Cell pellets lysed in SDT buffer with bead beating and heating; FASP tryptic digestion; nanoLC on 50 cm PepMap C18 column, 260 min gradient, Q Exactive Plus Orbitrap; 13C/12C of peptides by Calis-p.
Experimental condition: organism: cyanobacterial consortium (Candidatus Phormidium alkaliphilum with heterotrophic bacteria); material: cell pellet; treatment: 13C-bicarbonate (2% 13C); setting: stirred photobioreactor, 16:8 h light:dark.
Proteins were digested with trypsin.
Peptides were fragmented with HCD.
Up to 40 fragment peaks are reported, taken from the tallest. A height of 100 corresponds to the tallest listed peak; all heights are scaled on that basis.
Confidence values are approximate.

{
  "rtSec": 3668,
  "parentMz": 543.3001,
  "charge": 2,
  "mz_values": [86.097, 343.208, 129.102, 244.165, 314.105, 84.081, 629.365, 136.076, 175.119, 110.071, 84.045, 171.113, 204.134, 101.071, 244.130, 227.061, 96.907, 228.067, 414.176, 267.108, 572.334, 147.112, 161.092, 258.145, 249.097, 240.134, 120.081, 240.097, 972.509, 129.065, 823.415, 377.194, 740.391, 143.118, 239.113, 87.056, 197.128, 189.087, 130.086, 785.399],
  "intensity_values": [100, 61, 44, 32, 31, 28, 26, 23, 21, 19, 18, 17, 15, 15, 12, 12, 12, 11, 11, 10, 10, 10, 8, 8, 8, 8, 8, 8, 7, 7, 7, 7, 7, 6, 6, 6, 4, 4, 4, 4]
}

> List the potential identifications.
{"IGSAQGPTGLGK": "99%"}

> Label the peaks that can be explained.
84.05 imm Q-NH3 | 84.08 imm K-NH3 | 86.10 imm L/I | 101.07 imm Q | 129.10 y(1)-H2O | 130.09 y(1)-NH3 | 143.12 a(2) | 147.11 y(1) | 171.11 b(2) | 204.13 y(2) | 240.13 b(3)-H2O | 258.15 b(3) | 572.33 y(6) | 629.37 y(7) | 740.39 y(8)-NH3 | 972.51 y(11)